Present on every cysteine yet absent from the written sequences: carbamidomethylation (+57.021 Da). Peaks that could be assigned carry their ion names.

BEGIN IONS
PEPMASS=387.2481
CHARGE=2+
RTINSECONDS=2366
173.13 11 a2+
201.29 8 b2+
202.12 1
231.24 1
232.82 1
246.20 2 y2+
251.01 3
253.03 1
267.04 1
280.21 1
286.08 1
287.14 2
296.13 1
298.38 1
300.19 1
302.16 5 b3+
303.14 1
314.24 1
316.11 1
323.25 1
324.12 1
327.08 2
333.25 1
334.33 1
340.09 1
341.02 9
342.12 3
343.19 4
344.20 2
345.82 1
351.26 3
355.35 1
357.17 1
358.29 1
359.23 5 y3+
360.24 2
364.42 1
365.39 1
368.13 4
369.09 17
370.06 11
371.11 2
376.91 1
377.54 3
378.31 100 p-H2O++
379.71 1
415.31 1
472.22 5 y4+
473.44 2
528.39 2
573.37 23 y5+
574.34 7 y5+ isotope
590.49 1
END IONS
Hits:
- SLTLLAR (high, 95%)
Chemical formula: C34H64N10O10; Calculated mass: 772.4807 Da; Mass error: +1.2 ppm; Intensity explained: 62%; Backbone bonds with an ion: 4 of 6; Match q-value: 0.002; Precursor neutral mass: 772.482 Da; Residues the ladder does not order: S1-L2, A6-R7

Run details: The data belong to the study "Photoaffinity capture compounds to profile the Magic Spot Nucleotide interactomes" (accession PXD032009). The study covers Escherichia coli and Salmonella enterica subsp. enterica serovar Typhimurium. The protein sample was treated with trypsin for digestion. Expect fragment mass errors of up to 0.5 m/z.